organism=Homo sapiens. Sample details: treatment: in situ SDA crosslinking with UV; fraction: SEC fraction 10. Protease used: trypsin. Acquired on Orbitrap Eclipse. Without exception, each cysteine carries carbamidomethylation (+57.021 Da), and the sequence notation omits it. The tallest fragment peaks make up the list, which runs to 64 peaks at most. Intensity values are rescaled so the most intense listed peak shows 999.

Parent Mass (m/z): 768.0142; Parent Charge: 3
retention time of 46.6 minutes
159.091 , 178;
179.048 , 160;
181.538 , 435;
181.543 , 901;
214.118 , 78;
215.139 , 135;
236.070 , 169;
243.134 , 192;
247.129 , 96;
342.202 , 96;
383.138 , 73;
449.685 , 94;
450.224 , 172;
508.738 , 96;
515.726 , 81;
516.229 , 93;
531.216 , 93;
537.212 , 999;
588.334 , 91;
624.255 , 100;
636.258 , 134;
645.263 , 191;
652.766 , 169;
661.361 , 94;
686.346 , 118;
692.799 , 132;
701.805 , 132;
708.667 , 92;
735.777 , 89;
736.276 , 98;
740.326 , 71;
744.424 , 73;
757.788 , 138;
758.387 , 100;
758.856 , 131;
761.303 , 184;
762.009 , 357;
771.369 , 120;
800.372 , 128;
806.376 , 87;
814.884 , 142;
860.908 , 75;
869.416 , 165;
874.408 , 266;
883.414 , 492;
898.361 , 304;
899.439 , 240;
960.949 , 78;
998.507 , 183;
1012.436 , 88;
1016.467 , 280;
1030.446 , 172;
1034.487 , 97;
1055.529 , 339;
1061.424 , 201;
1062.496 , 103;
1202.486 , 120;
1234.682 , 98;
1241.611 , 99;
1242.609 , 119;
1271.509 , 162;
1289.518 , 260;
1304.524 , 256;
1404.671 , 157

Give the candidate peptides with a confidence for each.
QTGRPEMVVGWYHSHPGFGC
Match confidence: confident

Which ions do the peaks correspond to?
- 159.091: immonium W
- 179.048: y1
- 236.070: y2
- 383.138: y3
- 449.685: y8²⁺
- 450.224: b8²⁺
- 531.216: y9²⁺
- 537.212: y5
- 624.255: y10²⁺
- 652.766: y11²⁺
- 761.303: y7
- 762.009: prec-H2O³⁺
- 771.369: b13²⁺
- 800.372: b7
- 806.376: b14-NH3²⁺
- 814.884: b14²⁺
- 874.408: b15-H2O²⁺
- 883.414: b15²⁺
- 898.361: y8
- 899.439: b8
- 998.507: b9
- 1055.529: b10
- 1061.424: y9
- 1062.496: b19²⁺
- 1241.611: b11
- 1242.609: b11 isotope
- 1304.524: y11
- 1404.671: b12

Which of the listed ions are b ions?
b7, b8, b9, b10, b11, b12, b13, b14, b15 and b19.

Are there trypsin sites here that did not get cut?
Zero.

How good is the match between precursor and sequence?
The theoretical value, m/z 768.0142, yields a relative error of 0.0 ppm.